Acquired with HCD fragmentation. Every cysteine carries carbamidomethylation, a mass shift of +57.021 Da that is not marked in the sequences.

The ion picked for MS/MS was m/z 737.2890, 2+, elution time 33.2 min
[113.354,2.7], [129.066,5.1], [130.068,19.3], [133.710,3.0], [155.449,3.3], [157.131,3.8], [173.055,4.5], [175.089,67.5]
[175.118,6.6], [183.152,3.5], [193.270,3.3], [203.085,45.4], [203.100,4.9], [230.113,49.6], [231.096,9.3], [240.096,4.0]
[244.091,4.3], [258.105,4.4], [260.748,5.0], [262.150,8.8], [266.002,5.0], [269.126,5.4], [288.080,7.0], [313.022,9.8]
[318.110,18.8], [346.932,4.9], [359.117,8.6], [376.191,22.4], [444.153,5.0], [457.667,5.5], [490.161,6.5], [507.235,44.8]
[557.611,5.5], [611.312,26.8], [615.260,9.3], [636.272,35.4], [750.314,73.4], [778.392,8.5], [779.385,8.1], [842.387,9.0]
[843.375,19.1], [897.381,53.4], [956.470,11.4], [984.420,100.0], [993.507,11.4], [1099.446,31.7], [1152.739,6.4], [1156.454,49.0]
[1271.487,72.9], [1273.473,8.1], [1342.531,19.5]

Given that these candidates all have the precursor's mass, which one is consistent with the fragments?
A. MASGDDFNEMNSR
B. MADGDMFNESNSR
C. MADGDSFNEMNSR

C, i.e. MADGDSFNEMNSR. Ion matches (b and y): 10 for A, 11 for B and 15 for C.

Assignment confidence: high
Fragment matches: 173.055 internal DG | 175.089 a2 | 175.118 y1 | 203.085 b2 | 244.091 internal NE | 262.150 y2 | 288.080 internal DGD | 318.110 b3 | 359.117 internal ADGD | 376.191 y3 | 490.161 b5 | 507.235 y4 | 636.272 y5 | 750.314 y6 | 897.381 y7 | 984.420 y8 | 1099.446 y9 | 1156.454 y10 | 1271.487 y11 | 1342.531 y12